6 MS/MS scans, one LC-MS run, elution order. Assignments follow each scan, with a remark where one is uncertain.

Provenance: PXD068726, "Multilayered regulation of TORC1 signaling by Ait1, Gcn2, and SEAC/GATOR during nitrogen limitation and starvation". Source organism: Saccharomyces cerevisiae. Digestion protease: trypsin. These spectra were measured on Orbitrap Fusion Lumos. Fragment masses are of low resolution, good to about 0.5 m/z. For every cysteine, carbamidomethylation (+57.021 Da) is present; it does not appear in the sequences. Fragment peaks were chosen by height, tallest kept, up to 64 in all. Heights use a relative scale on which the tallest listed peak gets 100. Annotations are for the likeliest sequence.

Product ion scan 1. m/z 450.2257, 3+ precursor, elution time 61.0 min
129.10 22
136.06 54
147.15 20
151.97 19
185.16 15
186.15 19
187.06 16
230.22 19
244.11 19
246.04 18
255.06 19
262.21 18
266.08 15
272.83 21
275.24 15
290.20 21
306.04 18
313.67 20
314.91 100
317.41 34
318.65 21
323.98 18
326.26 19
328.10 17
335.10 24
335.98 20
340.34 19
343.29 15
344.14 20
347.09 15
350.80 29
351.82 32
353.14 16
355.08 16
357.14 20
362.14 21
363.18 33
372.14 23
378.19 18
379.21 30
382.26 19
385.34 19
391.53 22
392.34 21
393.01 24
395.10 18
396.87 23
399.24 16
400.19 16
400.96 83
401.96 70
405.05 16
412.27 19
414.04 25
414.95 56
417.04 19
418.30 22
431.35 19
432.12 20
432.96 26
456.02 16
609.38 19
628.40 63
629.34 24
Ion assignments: {"147.15": "y1", "246.04": "y2", "628.40": "y5", "314.91": "y5²⁺", "230.22": "b2", "344.14": "b3", "400.96": "b7-H2O²⁺", "136.06": "imm Y", "629.34": "y5 iso1"}
Ranked matches:
#1 DNNVYDPERVK [0.80]

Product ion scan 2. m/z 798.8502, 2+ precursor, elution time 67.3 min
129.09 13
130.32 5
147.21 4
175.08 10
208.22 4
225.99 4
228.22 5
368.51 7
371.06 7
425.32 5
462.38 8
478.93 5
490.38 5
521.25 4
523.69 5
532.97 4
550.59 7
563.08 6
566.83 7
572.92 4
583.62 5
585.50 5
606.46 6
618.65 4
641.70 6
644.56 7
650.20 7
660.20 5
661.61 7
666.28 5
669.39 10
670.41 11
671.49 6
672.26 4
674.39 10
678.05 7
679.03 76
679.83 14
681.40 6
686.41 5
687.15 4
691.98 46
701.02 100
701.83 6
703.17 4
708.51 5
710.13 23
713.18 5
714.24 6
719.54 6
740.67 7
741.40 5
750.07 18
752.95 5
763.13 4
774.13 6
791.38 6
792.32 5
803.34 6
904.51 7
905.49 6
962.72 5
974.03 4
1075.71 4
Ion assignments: no assignments
Ranked matches: no peptide assigned

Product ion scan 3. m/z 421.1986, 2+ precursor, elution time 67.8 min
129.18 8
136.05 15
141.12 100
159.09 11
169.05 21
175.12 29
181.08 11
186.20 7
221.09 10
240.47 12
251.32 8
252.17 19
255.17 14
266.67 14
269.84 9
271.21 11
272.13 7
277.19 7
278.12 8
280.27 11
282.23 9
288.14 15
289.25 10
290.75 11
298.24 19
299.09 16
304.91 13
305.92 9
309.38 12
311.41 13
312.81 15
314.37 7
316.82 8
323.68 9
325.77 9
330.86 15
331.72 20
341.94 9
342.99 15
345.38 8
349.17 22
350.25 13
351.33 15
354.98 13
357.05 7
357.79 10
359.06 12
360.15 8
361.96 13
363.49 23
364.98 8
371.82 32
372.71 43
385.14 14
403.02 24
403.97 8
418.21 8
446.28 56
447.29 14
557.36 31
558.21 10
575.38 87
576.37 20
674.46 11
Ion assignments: {"175.12": "y1", "288.14": "y2", "359.06": "y3", "446.28": "y4", "575.38": "y5", "674.46": "y6", "169.05": "b2-H3PO4", "298.24": "b3-H3PO4", "385.14": "b4-H3PO4", "371.82": "parent-H3PO4²⁺", "447.29": "y4 iso1", "576.37": "y5 iso1"}
Ranked matches:
#1 S(+79.97)VESALR [0.98]
Modifications: phosphorylation on S1 | Intensity explained: 31%

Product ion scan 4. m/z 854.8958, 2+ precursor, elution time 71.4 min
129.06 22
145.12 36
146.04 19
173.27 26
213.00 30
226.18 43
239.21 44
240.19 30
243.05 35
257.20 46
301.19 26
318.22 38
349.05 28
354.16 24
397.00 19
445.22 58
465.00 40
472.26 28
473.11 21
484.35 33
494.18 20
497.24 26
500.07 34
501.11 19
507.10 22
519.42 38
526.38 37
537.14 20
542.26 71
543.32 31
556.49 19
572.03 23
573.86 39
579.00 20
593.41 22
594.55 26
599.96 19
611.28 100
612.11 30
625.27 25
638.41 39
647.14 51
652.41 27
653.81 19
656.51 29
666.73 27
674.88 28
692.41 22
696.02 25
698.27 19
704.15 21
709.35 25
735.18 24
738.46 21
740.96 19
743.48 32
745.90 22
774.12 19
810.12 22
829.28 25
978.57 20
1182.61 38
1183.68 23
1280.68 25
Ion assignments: {"445.22": "y4", "709.35": "y6", "1280.68": "y11", "173.27": "b2", "301.19": "b3", "526.38": "b5", "129.06": "y1-H2O", "243.05": "y2-H2O", "611.28": "y6-H3PO4", "829.28": "y8-H3PO4", "1182.61": "y11-H3PO4", "145.12": "a2"}
Ranked matches:
#1 TAQQPQQFAPS(+79.97)PSNK [0.90]
Modifications: phosphorylation on S11 | Intensity explained: 24%

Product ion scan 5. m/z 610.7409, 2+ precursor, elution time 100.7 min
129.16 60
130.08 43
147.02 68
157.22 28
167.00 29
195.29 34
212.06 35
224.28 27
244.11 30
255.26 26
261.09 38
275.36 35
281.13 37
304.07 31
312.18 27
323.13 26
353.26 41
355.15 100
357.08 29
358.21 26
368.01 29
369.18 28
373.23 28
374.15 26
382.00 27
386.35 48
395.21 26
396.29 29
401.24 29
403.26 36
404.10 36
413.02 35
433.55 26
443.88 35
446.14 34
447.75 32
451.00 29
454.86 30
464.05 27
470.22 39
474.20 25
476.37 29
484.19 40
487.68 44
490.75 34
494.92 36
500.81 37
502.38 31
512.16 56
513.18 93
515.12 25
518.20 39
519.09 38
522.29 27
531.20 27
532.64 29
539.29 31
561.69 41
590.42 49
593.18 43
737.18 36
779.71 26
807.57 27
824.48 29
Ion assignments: {"147.02": "y1", "275.36": "y2", "590.42": "y4", "737.18": "y5", "824.48": "y6", "484.19": "b4", "561.69": "parent-H3PO4²⁺"}
Ranked matches:
#1 DS(+79.97)NSFWEQK [0.85]
Modifications: phosphorylation on S2 | Intensity explained: 13%

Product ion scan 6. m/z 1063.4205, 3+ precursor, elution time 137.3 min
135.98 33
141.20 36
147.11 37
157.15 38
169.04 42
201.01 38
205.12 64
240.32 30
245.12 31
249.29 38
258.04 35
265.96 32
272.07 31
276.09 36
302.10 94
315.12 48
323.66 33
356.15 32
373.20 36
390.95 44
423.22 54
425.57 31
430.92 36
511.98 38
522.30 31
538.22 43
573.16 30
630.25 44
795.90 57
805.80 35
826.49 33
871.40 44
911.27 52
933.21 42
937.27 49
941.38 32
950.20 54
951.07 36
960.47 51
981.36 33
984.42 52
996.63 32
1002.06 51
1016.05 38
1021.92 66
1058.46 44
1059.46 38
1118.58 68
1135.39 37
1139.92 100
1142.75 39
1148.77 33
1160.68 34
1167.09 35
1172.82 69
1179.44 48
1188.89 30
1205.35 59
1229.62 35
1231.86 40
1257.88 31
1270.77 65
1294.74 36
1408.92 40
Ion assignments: {"147.11": "y1", "276.09": "y2", "423.22": "y3", "538.22": "y4", "911.27": "y7", "1058.46": "y8", "1148.77": "y18²⁺", "1205.35": "y19²⁺", "302.10": "b3-H3PO4", "135.98": "imm Y"}
Ranked matches:
#1 T(+79.97)MSVNS(+79.97)IYTDREEIDSEFEDEDFEK [0.15]
#2 T(+79.97)MS(+79.97)VNSIYTDREEIDSEFEDEDFEK [0.15]
#3 TMS(+79.97)VNS(+79.97)IYTDREEIDSEFEDEDFEK [0.10]
#4 TMSVNSIYT(+79.97)DREEIDS(+79.97)EFEDEDFEK [0.10]